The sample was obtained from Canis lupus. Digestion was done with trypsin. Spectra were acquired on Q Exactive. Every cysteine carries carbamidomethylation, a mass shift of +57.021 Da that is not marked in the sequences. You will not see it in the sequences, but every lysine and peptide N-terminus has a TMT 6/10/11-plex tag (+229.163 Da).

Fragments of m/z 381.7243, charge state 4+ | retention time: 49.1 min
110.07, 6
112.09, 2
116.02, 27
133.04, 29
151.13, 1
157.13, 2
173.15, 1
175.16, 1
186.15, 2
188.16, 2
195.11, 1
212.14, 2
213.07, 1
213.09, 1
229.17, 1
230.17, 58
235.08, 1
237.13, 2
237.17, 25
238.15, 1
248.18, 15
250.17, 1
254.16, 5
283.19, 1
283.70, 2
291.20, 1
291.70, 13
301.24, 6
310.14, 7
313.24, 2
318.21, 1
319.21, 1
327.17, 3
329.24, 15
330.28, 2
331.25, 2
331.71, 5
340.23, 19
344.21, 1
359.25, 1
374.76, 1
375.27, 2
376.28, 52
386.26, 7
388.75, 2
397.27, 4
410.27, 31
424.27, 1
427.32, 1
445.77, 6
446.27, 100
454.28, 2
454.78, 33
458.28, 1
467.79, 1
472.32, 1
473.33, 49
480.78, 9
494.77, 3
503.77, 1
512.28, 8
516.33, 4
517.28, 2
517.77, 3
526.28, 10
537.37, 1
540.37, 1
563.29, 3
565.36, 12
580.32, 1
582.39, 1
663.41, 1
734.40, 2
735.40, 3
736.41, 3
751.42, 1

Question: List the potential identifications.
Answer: VPRPPDCPK
Probability: 0.99

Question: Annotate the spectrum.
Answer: [(376.28, "y1 +K"), (473.33, "y2 +P"), (237.17, "y2(2+)"), (329.24, "b1 +V"), (582.39, "b3 +PR"), (291.70, "b3(2+)"), (340.23, "b4(2+) +P"), (388.75, "b5(2+) +P"), (446.27, "b6(2+) +D"), (526.28, "b7(2+) +C"), (359.25, "y1-NH3"), (565.36, "b3-NH3"), (283.19, "b3-NH3(2+)"), (331.71, "b4-NH3(2+)"), (517.28, "b7-H2O(2+)"), (517.77, "b7-NH3(2+)"), (301.24, "a1"), (195.11, "internal-PP"), (213.09, "internal-PD"), (254.16, "internal-PR"), (310.14, "internal-PPD"), (563.29, "internal-PRPPD"), (112.09, "imm R-NH3"), (133.04, "imm C(cam)"), (230.17, "tag ion")]

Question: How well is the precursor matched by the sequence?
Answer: The m/z should be 381.7247 in theory, so the error is -1.0 ppm.

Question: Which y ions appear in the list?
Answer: y1 and y2.

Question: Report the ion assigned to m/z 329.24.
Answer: The signal at m/z 329.24 corresponds to b1, namely the first residue (V), charge 1+.

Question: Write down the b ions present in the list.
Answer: b1, b3, b4, b5, b6 and b7.